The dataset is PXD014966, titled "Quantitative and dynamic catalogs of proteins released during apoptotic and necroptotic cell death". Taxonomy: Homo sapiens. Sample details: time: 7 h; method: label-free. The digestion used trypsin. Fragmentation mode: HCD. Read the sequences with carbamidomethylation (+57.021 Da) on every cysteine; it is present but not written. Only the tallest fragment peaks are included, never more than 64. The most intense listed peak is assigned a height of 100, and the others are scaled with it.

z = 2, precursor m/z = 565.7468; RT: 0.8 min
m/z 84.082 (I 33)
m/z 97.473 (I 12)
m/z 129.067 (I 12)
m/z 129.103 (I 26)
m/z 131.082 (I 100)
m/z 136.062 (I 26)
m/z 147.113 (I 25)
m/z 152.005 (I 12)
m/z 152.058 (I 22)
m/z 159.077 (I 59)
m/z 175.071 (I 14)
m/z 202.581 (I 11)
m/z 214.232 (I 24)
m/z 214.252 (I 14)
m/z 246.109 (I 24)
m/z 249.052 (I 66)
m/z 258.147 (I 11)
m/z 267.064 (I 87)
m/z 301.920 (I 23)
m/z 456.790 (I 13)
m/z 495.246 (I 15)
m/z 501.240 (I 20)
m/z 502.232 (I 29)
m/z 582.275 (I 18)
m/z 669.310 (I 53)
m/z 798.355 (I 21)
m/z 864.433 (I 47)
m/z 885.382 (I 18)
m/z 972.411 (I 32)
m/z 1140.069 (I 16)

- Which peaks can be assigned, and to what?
  84.082 Imm-K-NH3; 129.103 y1-H2O; 131.082 a2; 147.113 y1; 159.077 b2; 175.071 int. SS; 246.109 b3; 495.246 y5; 582.275 y6; 669.310 y7; 798.355 y8; 885.382 y9; 972.411 y10

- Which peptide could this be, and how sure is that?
  1. SASSESSSSSSK (prob. 99%)

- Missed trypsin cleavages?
  Count: 0.

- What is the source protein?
  Transcription initiation factor IIE subunit beta (GTF2E2, P29084), residues 26 to 37.